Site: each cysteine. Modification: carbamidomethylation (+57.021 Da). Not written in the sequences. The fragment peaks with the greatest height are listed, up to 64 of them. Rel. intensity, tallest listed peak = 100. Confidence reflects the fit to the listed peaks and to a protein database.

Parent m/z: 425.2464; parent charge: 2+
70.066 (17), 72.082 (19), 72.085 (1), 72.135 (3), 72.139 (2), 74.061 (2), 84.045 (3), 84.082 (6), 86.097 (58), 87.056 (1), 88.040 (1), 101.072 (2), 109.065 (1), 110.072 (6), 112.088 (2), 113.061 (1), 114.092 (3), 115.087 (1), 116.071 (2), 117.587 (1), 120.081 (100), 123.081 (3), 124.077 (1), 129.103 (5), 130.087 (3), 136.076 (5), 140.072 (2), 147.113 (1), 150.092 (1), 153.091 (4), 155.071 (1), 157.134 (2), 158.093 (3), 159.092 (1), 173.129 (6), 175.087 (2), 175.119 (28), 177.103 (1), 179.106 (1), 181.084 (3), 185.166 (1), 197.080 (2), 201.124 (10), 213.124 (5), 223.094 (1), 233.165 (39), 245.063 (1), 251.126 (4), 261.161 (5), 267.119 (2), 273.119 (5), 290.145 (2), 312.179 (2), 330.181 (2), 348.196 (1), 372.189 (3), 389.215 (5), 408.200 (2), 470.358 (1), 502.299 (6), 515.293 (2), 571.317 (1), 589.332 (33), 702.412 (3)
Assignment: FLSLVDR 99%
Mods: none
Chemical formula: C39H64N10O11
Theoretical neutral mass: 848.4756 Da
Precursor error: +3.1 ppm
Bond coverage: 6 of 6
From protein: Mannosylglycerate hydrolase MGH1-like glycoside hydrolase domain-containing protein (NITMOv2_0996, A0A0K2G902)
Location: 705-711
Organism: Nitrospira moscoviensis
Labelled peaks:
* 72.082 = immonium V
* 86.097 = immonium L/I
* 88.040 = immonium D
* 112.088 = immonium R-17
* 120.081 = immonium F
* 158.093 = y1-17
* 173.129 = internal LS-28
* 175.119 = y1
* 201.124 = internal LS
* 233.165 = a2
* 261.161 = b2
* 273.119 = y2-17
* 290.145 = y2
* 330.181 = b3-18
* 348.196 = b3
* 372.189 = y3-17
* 389.215 = y3
* 502.299 = y4
* 571.317 = y5-18
* 589.332 = y5
* 702.412 = y6

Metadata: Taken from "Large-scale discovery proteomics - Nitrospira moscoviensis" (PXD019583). Sampled organism(s): Nitrospira moscoviensis. Protease for the digest: trypsin. The experiment used Q Exactive as its mass spectrometer.